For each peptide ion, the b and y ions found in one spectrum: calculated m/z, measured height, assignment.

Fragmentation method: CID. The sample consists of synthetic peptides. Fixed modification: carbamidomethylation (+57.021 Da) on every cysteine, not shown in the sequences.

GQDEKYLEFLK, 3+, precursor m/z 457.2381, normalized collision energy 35
130.602 1 y2^2+
147.113 8 y1
186.087 69 b2
204.136 1 y3^2+
260.197 7 y2
268.658 4 y4^2+
279.630 3 b5^2+
301.114 16 b3
325.200 27 y5^2+
361.161 12 b6^2+
406.731 17 y6^2+
407.265 66 y3
417.703 63 b7^2+
430.157 8 b4
470.779 17 y7^2+
482.225 11 b8^2+
535.300 107 y8^2+
536.308 180 y4
555.759 11 b9^2+
558.252 8 b5
592.814 999 y9^2+
612.301 14 b10^2+
649.392 62 y5
656.843 1 y10^2+
721.315 27 b6
812.455 12 y6
834.399 6 b7
940.550 1 y7
963.442 1 b8
1069.593 1 y8
1110.510 1 b9

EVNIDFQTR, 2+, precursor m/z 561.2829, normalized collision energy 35
175.119 18 y1
229.118 46 b2
276.150 96 y4^2+
276.167 96 y2
333.664 1 y5^2+
343.161 68 b3
390.206 3 y6^2+
404.225 158 y3
447.227 99 y7^2+
456.245 101 b4
496.762 6 y8^2+
551.294 201 y4
571.272 15 b5
666.321 999 y5
718.341 19 b6
779.405 113 y6
846.399 14 b7
893.448 205 y7
947.447 12 b8

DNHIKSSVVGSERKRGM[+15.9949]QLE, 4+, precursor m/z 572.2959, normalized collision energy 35
184.072 6 b3^2+
203.443 5 b5^3+
230.077 42 b2
261.145 17 y2
293.157 3 y7^3+
304.661 26 b5^2+
345.191 38 y8^3+
346.517 13 b10^3+
348.177 64 b6^2+
367.136 160 b3
375.184 44 y6^2+
388.205 13 y9^3+
389.203 24 y3
391.693 58 b7^2+
417.215 13 y10^3+
418.542 196 b12^3+
436.223 73 y11^3+
439.232 10 y7^2+
441.227 189 b8^2+
469.245 265 y12^3+
470.576 45 b13^3+
480.220 206 b4
490.762 163 b9^2+
502.268 125 y13^3+
513.274 51 b14^3+
517.282 174 y8^2+
519.272 218 b10^2+
531.279 247 y14^3+
560.290 499 y15^3+
562.788 439 b11^2+
565.308 52 b15^3+
581.803 39 y9^2+
584.315 30 b16^3+
593.260 55 y5
602.988 98 y16^3+
608.315 135 b5
625.320 115 y10^2+
627.310 62 b12^2+
633.327 86 b17^3+
640.683 324 y17^3+
653.830 999 y11^2+
676.013 108 b18^3+
695.347 121 b6
703.364 999 y12^2+
705.360 104 b13^2+
713.708 470 b19^3+
724.383 60 y19^3+
752.899 327 y13^2+
769.408 31 b14^2+
782.379 48 b7
796.415 174 y14^2+
839.931 296 y15^2+
847.458 12 b15^2+
877.456 17 y7
881.448 79 b8
903.978 41 y16^2+
949.487 1 b17^2+
960.520 7 y17^2+
980.516 3 b9
1013.516 3 b18^2+
1033.557 3 y8
1070.058 3 b19^2+
1124.569 1 b11
1253.612 2 b12

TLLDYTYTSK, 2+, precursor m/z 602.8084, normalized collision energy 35
215.139 243 b2
234.145 20 y2
300.155 1 y5^2+
328.223 81 b3
335.193 38 y3
381.687 1 y6^2+
439.201 1 y7^2+
443.250 69 b4
495.743 114 y8^2+
498.256 58 y4
552.285 17 y9^2+
707.361 31 b6
762.367 149 y6
870.424 18 b7
877.394 358 y7
971.472 8 b8
990.478 999 y8
1058.504 4 b9
1103.562 2 y9

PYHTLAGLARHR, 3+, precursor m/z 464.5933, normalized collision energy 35
175.119 48 y1
250.119 2 b4^2+
261.123 117 b2
306.661 2 b5^2+
312.178 10 y2
355.214 30 y6^2+
390.733 58 y7^2+
398.182 75 b3
427.232 9 b8^2+
447.275 114 y8^2+
497.799 400 y9^2+
539.316 12 y4
540.801 23 b10^2+
566.328 999 y10^2+
609.331 64 b11^2+
612.314 12 b5
647.860 219 y11^2+
652.400 8 y5
683.351 9 b6
709.422 2 y6
740.373 4 b7
780.459 2 y7
853.457 1 b8
994.590 2 y9
1080.595 1 b10
1131.649 2 y10

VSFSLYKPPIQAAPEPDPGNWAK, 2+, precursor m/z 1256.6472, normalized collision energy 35
404.229 16 y3
421.208 2 b4
518.272 8 y4
534.292 35 b5
575.294 4 y5
626.801 2 y12^2+
666.372 4 b12^2+
672.346 999 y6
690.831 9 y13^2+
697.356 48 b6
747.373 5 y14^2+
750.417 3 b14^2+
787.373 7 y7
825.451 59 b7
844.426 29 y16^2+
863.464 2 b16^2+
884.426 121 y8
908.473 41 y17^2+
922.503 47 b8
969.504 18 b18^2+
990.005 41 y18^2+
998.015 13 b19^2+
1019.556 3 b9
1046.547 23 y19^2+
1090.063 19 y20^2+
1110.521 254 y10
1132.640 48 b10
1148.076 19 b21^2+
1163.597 28 y21^2+
1181.559 109 y11
1183.594 52 b22^2+
1207.113 24 y22^2+
1260.699 2 b11
1331.736 55 b12
1380.654 15 y13
1402.773 140 b13
1493.738 11 y14
1499.826 6 b14
1590.791 22 y15
1628.868 116 b15
1687.844 723 y16
1725.921 2 b16
1815.939 34 y17
1840.948 802 b17
1979.002 13 y18
1995.022 2 b19

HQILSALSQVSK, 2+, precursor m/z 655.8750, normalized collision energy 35
234.145 59 y2
266.125 242 b2
325.685 8 b6^2+
331.198 5 y6^2+
333.213 44 y3
379.209 154 b3
382.227 31 b7^2+
410.232 9 y8^2+
425.743 29 b8^2+
461.272 34 y4
466.774 8 y9^2+
489.772 16 b9^2+
492.293 128 b4
523.316 24 y10^2+
539.306 36 b10^2+
548.304 206 y5
579.325 83 b5
582.822 35 b11^2+
587.346 81 y11^2+
650.362 8 b6
661.388 37 y6
732.425 141 y7
763.446 128 b7
819.457 391 y8
850.478 39 b8
932.541 594 y9
978.537 68 b9
1045.625 999 y10
1077.605 134 b10
1164.637 43 b11
1173.684 220 y11

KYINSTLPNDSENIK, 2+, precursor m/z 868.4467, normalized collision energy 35
260.197 6 y2
292.166 12 b2
374.240 35 y3
405.250 40 b3
410.196 1 y7^2+
458.722 2 y8^2+
459.258 6 b8^2+
503.282 27 y4
515.264 5 y9^2+
516.280 6 b9^2+
519.293 18 b4
573.793 9 b10^2+
590.314 221 y5
606.325 30 b5
609.304 4 y11^2+
617.309 1 b11^2+
666.326 7 y12^2+
681.830 8 b12^2+
705.341 32 y6
707.372 69 b6
738.852 24 b13^2+
795.394 62 b14^2+
804.399 64 y14^2+
819.384 27 y7
820.456 490 b7
916.437 999 y8
917.509 276 b8
1029.521 199 y9
1031.552 19 b9
1130.569 147 y10
1146.579 189 b10
1217.601 117 y11
1233.611 14 b11
1331.644 156 y12
1362.654 46 b12
1444.728 103 y13
1476.697 32 b13
1589.781 43 b14
1607.791 57 y14

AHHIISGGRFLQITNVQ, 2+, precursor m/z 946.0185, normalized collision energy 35
346.162 42 b3
360.188 7 y3
387.206 1 b8^2+
459.246 47 b4
461.235 33 y4
465.257 1 b9^2+
572.330 46 b5
574.320 15 y5
588.330 2 y10^2+
595.333 7 b11^2+
659.362 104 b6
660.357 14 y12^2+
702.378 50 y6
715.904 95 b13^2+
716.384 49 b7
766.428 86 b14^2+
773.405 40 b8
773.441 40 y14^2+
815.462 33 y7
823.450 389 b15^2+
841.970 220 y15^2+
872.984 999 b16^2+
910.500 36 y16^2+
929.506 77 b9
962.531 7 y8
1076.575 36 b10
1118.632 16 y9
1175.653 25 y10
1189.659 154 b11
1232.675 89 y11
1317.717 122 b12
1319.707 127 y12
1430.802 183 b13
1432.791 117 y13
1531.849 36 b14
1545.875 49 y14
1645.892 10 b15
1682.934 26 y15
1744.961 4 b16

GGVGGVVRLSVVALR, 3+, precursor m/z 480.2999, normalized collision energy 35
175.119 78 y1
214.119 71 b3
271.140 59 b4
279.192 31 y5^2+
288.203 80 y2
322.708 33 y6^2+
328.162 32 b5
341.703 104 b8^2+
359.240 194 y3
379.250 47 y7^2+
398.245 100 b9^2+
427.230 174 b6
441.761 219 b10^2+
457.301 114 y8^2+
458.309 630 y4
491.296 102 b11^2+
506.835 331 y9^2+
526.298 92 b7
540.830 111 b12^2+
556.369 126 y10^2+
557.377 288 y5
576.348 136 b13^2+
584.880 291 y11^2+
613.391 716 y12^2+
644.409 70 y6
662.925 999 y13^2+
682.399 31 b8
691.436 61 y14^2+
757.493 39 y7
795.484 23 b9
882.516 32 b10
913.594 1 y8
981.584 18 b11
1012.663 1 y9

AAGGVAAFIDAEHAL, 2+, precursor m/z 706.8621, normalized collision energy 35
203.139 4 y2
257.124 56 b4
340.198 85 y3
356.193 266 b5
427.230 222 b6
458.232 7 y8^2+
469.241 72 y4
498.267 280 b7
529.269 20 y10^2+
540.278 208 y5
605.796 301 b13^2+
607.314 22 y12^2+
635.825 103 y13^2+
641.315 548 b14^2+
645.336 257 b8
655.305 447 y6
671.344 21 y14^2+
758.420 266 b9
768.389 476 y7
873.446 173 b10
915.457 722 y8
944.484 71 b11
986.494 612 y9
1057.531 999 y10
1073.526 117 b12
1156.600 38 y11
1210.585 33 b13
1213.621 18 y12
1270.643 34 y13
1281.622 8 b14

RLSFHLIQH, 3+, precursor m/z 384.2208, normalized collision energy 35
156.077 437 y1
179.116 1 b3^2+
199.113 30 y3^2+
255.655 34 y4^2+
270.192 13 b2
284.135 47 y2
321.180 999 b5^2+
324.185 151 y5^2+
357.224 29 b3
377.722 270 b6^2+
397.219 213 y3
434.264 245 b7^2+
441.235 13 y7^2+
498.293 446 b8^2+
504.293 565 b4
510.303 450 y4
641.352 221 b5
647.362 17 y5
754.436 31 b6
794.431 2 y6
867.520 29 b7
881.463 1 y7

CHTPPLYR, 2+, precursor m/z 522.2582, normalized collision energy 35
175.119 62 y1
274.663 3 y4^2+
298.097 526 b2
323.190 6 y5^2+
338.182 38 y2
399.145 339 b3
435.202 8 b7^2+
442.243 62 y7^2+
451.266 7 y3
496.197 40 b4
548.319 35 y4
593.250 2 b5
645.372 999 y5
706.334 9 b6
746.420 540 y6
869.397 37 b7
883.478 2 y7

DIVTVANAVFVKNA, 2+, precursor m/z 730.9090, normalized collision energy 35
229.118 3 b2
328.187 20 b3
332.193 99 y3
429.234 13 b4
431.261 55 y4
467.261 10 y9^2+
528.303 68 b5
567.319 22 y11^2+
578.330 95 y5
599.340 80 b6
616.854 46 y12^2+
629.364 254 b12^2+
673.396 65 y13^2+
677.398 379 y6
686.385 999 b13^2+
713.383 398 b7
748.435 14 y7
784.420 31 b8
862.478 32 y8
883.488 98 b9
933.515 50 y9
1030.557 48 b10
1032.584 5 y10
1129.625 194 b11
1133.631 19 y11
1232.700 3 y12
1257.720 98 b12
1371.763 2 b13